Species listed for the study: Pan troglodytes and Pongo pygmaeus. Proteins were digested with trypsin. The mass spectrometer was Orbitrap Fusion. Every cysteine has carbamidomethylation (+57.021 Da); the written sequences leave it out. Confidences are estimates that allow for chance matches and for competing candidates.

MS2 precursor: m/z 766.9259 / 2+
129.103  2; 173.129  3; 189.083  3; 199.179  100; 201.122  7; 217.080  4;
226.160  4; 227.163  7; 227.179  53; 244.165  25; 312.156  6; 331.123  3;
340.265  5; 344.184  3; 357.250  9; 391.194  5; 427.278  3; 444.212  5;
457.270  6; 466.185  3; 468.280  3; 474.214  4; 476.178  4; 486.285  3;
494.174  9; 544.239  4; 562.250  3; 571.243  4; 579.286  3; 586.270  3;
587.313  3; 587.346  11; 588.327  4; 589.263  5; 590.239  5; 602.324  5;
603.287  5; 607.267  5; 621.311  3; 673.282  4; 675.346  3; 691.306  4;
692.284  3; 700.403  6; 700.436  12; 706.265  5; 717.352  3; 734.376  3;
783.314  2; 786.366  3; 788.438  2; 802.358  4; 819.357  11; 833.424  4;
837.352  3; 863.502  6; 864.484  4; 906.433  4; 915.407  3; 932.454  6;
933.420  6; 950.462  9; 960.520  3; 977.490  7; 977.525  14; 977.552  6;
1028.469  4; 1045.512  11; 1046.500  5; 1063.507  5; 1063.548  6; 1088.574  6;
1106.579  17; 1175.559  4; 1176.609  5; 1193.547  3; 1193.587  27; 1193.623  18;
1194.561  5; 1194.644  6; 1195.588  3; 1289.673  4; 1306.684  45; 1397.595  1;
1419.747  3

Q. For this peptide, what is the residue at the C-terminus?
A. Lysine, K.

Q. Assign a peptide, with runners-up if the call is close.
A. LILSENYLTELPK (0.99)

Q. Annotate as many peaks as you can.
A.
| m/z | ion |
|---|---|
| 244.165 | y_2 |
| 357.250 | y_3 |
| 486.285 | y_4 |
| 587.346 | y_5 |
| 700.436 | y_6 |
| 863.502 | y_7 |
| 977.525 | y_8 |
| 1106.579 | y_9 |
| 1193.623 | y_10 |
| 1306.684 | y_11 |
| 1419.747 | y_12 |
| 227.179 | b_2 |
| 340.265 | b_3 |
| 1176.609 | b_10 |
| 1289.673 | b_11 |
| 129.103 | y_1-H2O |
| 468.280 | y_4-H2O |
| 960.520 | y_8-NH3 |
| 1088.574 | y_9-H2O |
| 199.179 | a_2 |
| 173.129 | internal LS-CO |
| 201.122 | internal LS |
| 217.080 | internal SE |
| 331.123 | internal SEN |
| 344.184 | internal LTE |
| 444.212 | internal LSEN |

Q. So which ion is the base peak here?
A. What appears at m/z 199.179 is a_2, namely the first 2 residues (LI), charge 1+, minus CO.

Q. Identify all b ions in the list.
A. b2, b3, b10 and b11.

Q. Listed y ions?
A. y2, y3, y4, y5, y6, y7, y8, y9, y10, y11 and y12.

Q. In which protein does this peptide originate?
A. LRRC37B isoform 1 (CK820_G0028539, A0A2J8LIS4, Pan troglodytes), residues 611 to 623; number of other genes with the same peptide: 1.